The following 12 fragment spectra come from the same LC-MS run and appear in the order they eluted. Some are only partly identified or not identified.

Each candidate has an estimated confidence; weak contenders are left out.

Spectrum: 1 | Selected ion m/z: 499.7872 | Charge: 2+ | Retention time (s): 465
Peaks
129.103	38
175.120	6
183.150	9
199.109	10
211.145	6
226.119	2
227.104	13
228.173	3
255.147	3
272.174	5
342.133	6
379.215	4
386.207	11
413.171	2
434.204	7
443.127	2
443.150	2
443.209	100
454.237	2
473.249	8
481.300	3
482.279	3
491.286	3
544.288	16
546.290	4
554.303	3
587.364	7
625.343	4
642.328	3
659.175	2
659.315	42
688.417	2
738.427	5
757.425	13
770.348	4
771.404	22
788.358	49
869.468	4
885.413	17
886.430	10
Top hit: KVPQLDGNK
Confidence in the match: 0.90
Precursor mass error: +4.2 ppm
Protein match: Ferredoxin hydrogenase (DEACI_0834, A0A8S0WEJ3)
Explained peaks:
129.103	y1-H2O
211.145	b2-NH3
228.173	b2
386.207	y7++
546.290	y5
738.427	b7
771.404	y7
Probably co-isolated: LPEDASNPR, 2+, precursor 499.75. Ions: y1 175.120, y2 272.174, y4 473.249, y5 544.288, y6 659.315, y7 788.358, y8 885.413

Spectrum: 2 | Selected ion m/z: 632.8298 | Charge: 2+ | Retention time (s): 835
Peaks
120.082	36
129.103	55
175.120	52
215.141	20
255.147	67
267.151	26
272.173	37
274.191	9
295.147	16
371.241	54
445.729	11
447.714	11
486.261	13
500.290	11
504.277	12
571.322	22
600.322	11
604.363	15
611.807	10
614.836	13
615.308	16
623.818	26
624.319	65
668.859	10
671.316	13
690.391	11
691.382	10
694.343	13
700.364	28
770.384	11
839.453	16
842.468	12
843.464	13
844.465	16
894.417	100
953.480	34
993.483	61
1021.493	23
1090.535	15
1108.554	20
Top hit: FFNREAEVPR
Confidence in the match: 0.99
Precursor mass error: +7.1 ppm
Protein match: Glucosamine-6-phosphate deaminase (nagB, A0A8S0W452)
Explained peaks:
120.082	imm F
175.120	y1
255.147	y2-NH3
267.151	a2
272.173	y2
295.147	b2
371.241	y3
447.714	b7++
500.290	y4
571.322	y5
623.818	parent-H2O++
624.319	parent-NH3++
694.343	b5
700.364	y6
839.453	y7-NH3
894.417	b7
953.480	y8-NH3
993.483	b8
1090.535	b9

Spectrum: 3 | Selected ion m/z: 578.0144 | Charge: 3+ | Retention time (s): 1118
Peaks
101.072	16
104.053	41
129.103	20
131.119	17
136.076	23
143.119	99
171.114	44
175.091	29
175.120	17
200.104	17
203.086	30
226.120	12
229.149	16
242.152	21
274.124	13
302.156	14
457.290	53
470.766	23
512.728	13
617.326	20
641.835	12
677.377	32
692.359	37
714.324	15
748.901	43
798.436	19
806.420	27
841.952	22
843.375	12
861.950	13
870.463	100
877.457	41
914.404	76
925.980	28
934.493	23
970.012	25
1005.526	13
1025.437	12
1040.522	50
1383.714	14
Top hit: IVKLVHSGDTSPLLPR
Confidence in the match: 0.60
Explained peaks:
175.120	y1
Probably co-isolated: AVMAAQGSVLTNKYAEGYPGKR, 4+, precursor 578.55. Ions: b2 171.114, b3 302.156, y4 457.290, y6 677.377, y7 806.420, y8 877.457, y9 1040.522

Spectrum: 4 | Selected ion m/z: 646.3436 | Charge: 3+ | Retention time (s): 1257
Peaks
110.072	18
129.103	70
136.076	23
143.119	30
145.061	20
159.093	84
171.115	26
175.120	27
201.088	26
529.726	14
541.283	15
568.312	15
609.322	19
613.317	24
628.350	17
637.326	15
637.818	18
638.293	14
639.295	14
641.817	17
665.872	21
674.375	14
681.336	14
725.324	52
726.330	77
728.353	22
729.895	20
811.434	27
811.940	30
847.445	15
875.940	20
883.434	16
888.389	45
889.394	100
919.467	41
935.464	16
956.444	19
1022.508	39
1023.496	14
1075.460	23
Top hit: VSEYQIKQDMVEVGRR
Confidence in the match: 0.90
Precursor mass error: +13.1 ppm
Protein match: Class II Aldolase and Adducin N-terminal domain protein (DEACI_1963, A0A8S0XWV4)
Explained peaks:
136.076	imm Y
175.120	y1
609.322	y10++
613.317	y15+++
665.872	y11++
729.895	y12++
811.434	y13++
811.940	y13++ isotope
875.940	y14++
919.467	y15++

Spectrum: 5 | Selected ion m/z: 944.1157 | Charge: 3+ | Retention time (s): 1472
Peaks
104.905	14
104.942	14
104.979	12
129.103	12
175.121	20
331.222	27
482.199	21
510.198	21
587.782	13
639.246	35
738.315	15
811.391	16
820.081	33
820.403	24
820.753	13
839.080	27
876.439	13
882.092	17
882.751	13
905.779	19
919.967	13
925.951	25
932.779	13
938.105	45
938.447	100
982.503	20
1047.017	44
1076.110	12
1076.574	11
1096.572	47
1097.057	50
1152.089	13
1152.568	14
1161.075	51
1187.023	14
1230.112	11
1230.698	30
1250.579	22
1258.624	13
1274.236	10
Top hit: DAEGHEVELTKGNYLHFMESPDRR
Confidence in the match: 0.90
Precursor mass error: +4.0 ppm
Protein match: Oligopeptidase F (DEACI_1797, A0A8S0WN92)
Explained peaks:
175.121	y1
331.222	y2
510.198	b5
587.782	y9++
639.246	b6
738.315	b7
811.391	y13++
820.403	b15-NH3++
839.080	y21+++
905.779	y23+++
925.951	y15++
938.105	parent-H2O+++
938.447	parent-NH3+++
982.503	y16++
1047.017	y17++
1096.572	y18++
1152.089	y19-H2O++
1152.568	y19-NH3++
1161.075	y19++
1250.579	b22++

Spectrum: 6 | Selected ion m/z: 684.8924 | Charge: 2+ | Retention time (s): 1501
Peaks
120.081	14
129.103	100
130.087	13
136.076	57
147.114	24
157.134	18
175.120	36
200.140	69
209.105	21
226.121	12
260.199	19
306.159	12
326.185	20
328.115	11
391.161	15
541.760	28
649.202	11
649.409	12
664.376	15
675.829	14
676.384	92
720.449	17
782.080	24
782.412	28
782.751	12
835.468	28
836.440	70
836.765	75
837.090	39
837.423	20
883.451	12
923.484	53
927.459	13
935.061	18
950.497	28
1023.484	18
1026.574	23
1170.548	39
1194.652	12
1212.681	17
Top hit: RLAEVWSLAPAR
Confidence in the match: 0.90
Precursor mass error: +2.1 ppm
Protein match: Dihydroorotase (pyrC, A0A8S0W549)
Explained peaks:
175.120	y1
326.185	y3-NH3
676.384	parent-NH3++
1026.574	b9
1194.652	b11
1212.681	y11

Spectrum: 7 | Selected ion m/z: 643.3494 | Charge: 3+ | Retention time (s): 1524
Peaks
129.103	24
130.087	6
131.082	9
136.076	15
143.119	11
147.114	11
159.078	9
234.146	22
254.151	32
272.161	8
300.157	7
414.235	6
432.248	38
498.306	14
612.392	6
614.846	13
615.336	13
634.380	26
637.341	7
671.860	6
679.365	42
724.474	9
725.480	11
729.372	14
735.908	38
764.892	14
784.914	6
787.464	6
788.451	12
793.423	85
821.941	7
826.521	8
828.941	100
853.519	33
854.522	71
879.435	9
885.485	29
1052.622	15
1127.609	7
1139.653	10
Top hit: GTLADIEEQVQREGVRK
Confidence in the match: 0.90
Precursor mass error: +7.3 ppm
Protein match: Cobalt-precorrin-4 C(11)-methyltransferase (DEACI_2575, A0A8S0WPG7)
Explained peaks:
129.103	y1-H2O
130.087	y1-NH3
131.082	a2
147.114	y1
159.078	b2
254.151	b3-H2O
272.161	b3
300.157	LAD internal
614.846	y10++
637.341	parent-H2O+++
679.365	y11++
735.908	y12++
784.914	y13-NH3++
793.423	y13++
828.941	y14++
885.485	y15++
Probably co-isolated: RLIDILEPTSK, 2+, precursor 642.88. Ions: y2 234.146, y4 432.248, b4 498.306, b6 724.474, y7 787.464, b7 853.519

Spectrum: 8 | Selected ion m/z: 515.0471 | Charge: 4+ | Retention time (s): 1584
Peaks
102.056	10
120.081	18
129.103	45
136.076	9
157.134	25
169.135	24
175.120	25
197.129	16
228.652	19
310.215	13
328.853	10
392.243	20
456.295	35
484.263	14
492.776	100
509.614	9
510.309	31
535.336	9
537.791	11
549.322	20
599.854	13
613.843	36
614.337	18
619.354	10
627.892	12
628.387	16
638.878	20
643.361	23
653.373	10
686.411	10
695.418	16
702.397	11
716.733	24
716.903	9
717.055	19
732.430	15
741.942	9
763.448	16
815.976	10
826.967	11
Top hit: IYKLDVVEIPTNRPMIR
Confidence in the match: 0.90
Precursor mass error: +4.4 ppm
Protein match: Protein translocase subunit SecA (secA, A0ABM9R9V2)
Explained peaks:
102.056	imm E
136.076	imm Y
175.120	y1
328.853	y8+++
484.263	y8-NH3++
492.776	y8++
549.322	y9++
613.843	y10++
732.430	b6
826.967	y14++

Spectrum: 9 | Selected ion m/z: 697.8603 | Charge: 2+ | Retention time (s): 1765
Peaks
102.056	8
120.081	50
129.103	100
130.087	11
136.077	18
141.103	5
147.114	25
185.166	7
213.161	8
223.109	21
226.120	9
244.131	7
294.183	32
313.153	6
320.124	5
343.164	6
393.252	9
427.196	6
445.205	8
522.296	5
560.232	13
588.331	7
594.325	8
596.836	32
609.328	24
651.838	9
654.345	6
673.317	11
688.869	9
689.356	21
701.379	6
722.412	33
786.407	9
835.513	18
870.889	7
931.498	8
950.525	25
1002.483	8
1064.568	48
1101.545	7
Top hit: SDKNDILSEVFK
Confidence in the match: 0.90
Precursor mass error: -2.1 ppm
Protein match: Anaerobic nitric oxide reductase flavorubredoxin (DEACI_1566, A0A8S0WYQ5)
Explained peaks:
102.056	imm E
120.081	imm F
129.103	y1-H2O
130.087	y1-NH3
147.114	y1
244.131	DK internal
294.183	y2
313.153	b3-H2O
343.164	NDI internal
393.252	y3
427.196	b4-H2O
445.205	b4
522.296	y4
560.232	b5
596.836	y10++
609.328	y5
654.345	y11++
673.317	b6
689.356	parent-NH3++
722.412	y6
786.407	b7
950.525	y8
1002.483	b9
1064.568	y9
1101.545	b10

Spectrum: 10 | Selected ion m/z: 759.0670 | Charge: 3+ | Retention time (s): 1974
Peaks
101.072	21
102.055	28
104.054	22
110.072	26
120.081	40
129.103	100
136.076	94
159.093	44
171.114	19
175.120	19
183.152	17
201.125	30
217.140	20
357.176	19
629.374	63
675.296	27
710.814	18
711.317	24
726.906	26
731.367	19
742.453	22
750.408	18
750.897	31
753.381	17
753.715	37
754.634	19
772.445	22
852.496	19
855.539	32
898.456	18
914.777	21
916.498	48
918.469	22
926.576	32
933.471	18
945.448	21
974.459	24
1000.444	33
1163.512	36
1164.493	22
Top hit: RPGGGMSPMEYWALLGKTAPR
Confidence in the match: 0.90
Precursor mass error: +17.1 ppm
Protein match: Antifreeze-like/N-acetylneuraminic acid synthase C-terminal (DEACI_2064, A0A8S0WRA5)
Explained peaks:
102.055	imm E
104.054	imm M
136.076	imm Y
159.093	imm W
171.114	LG internal
175.120	y1
629.374	y6
675.296	b12++
710.814	b13++
711.317	b13++ isotope
742.453	y7
753.381	parent-NH3+++
753.715	parent-NH3+++ isotope
855.539	y8
926.576	y9
974.459	y18-NH3++
1000.444	b10
1163.512	b11

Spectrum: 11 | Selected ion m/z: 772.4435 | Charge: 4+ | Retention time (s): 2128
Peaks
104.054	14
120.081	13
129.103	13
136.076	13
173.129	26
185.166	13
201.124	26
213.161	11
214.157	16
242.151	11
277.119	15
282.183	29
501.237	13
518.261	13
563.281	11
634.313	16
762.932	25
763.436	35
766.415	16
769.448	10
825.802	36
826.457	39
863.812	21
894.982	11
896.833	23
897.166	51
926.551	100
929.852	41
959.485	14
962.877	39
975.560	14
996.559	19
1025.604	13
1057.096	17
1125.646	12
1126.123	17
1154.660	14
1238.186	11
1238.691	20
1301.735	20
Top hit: VTVVVNPQHYGEILDVLREKGQIPAGVR
Confidence in the match: 0.90
Precursor mass error: +13.3 ppm
Protein match: Bifunctional purine biosynthesis protein PurH (purH, A0A8S0VWK8)
Explained peaks:
136.076	imm Y
173.129	a2
201.124	b2
282.183	b3-H2O
766.415	b14-H2O++
769.448	y14++
825.802	y22+++
863.812	y23+++
896.833	y24+++
897.166	y24+++ isotope
929.852	y25+++
962.877	y26+++
975.560	y18++
996.559	y27+++
1057.096	y19++
1125.646	y20++
1238.186	b22++
1238.691	b22++ isotope
Probably co-isolated: QLFEVPIQAVVGSR, 2+, precursor 771.94. Ions: b2 242.151, b4 518.261, y9 926.551, y11 1154.660, y12 1301.735

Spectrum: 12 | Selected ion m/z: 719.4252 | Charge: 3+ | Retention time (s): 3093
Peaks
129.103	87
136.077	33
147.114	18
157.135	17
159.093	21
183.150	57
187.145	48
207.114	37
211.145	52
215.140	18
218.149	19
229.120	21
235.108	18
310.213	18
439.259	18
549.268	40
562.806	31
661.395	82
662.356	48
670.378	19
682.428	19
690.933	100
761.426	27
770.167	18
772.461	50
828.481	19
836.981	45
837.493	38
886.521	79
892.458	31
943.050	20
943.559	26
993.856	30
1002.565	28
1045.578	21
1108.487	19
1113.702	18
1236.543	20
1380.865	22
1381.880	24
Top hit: SSPLVEYPGIVDKVVELLAK
Confidence in the match: 0.90
Precursor mass error: +18.4 ppm
Protein match: Glycerophosphodiester phosphodiesterase domain protein (DEACI_1307, A0A8S0WML7)
Explained peaks:
129.103	y1-H2O
136.077	imm Y
147.114	y1
218.149	y2
310.213	PLV internal
439.259	PLVE internal
661.395	y18+++
682.428	y13-NH3++
690.933	y13++
772.461	y14++
828.481	y15-NH3++
836.981	y15++
886.521	y16++
943.050	y17++
943.559	y17++ isotope
1113.702	y10
1380.865	y13
1381.880	y13 isotope
Probably co-isolated: ILAEKDPAKLPWKELGVDIVIESTGR, 4+, precursor 720.17. Ions: y5 549.268, y6 662.356, b6 670.378, y7 761.426

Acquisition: This one is from Acididesulfobacillus acetoxydans. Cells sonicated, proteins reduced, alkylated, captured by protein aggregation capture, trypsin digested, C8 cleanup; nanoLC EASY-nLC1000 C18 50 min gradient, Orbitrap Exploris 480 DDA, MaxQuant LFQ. Recorded for this sample: strain: DSM 29876; material: cells; medium: anoxic basal medium with glycerol and yeast extract; time: mid-exponential phase; treatment: sulfate as electron acceptor (20 mM sulfate). Protease: trypsin. Fragmentation was carried out by HCD, with Orbitrap Exploris 480 as the instrument.